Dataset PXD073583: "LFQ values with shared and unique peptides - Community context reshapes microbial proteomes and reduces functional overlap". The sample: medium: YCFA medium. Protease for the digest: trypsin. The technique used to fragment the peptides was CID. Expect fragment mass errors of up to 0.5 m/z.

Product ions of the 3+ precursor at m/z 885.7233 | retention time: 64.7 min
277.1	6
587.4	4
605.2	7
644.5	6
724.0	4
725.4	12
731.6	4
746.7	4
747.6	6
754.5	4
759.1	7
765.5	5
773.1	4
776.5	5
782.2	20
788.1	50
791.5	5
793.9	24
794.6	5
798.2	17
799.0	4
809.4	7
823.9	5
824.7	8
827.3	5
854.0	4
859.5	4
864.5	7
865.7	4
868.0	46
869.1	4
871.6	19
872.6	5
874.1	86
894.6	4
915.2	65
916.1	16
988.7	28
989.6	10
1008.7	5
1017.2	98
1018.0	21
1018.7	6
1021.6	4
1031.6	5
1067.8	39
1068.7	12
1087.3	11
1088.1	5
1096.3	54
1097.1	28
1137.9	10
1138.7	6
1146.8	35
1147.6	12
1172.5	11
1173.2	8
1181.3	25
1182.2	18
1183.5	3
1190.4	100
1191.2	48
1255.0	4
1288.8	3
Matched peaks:
277.1	b2
605.2	b6-H2O
765.5	y6
793.9	y21+++
798.2	y13++
809.4	b8-H2O
827.3	b8
871.6	y14++
915.2	y15++
988.7	y16++
1017.2	y17++
1031.6	y8
1067.8	y18++
1087.3	y19-H2O++ or y19-NH3++
1096.3	y19++
1137.9	y20-H2O++ or y20-NH3++
1146.8	y20++
1190.4	y21++
Best hit: FESTGTGFSFTNYNAHEMMQTVR [0.99]
Precursor mass error: -1.8 ppm | Intensity explained: 49% | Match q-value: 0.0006 | Protein match: Glycogen synthase (glgA, A0A1M5X2V7) | Species: Butyrivibrio fibrisolvens | Precursor neutral mass: 2654.148 Da | Order taken from the database: F1-E2, T11-A15, H16-E17, M18-R23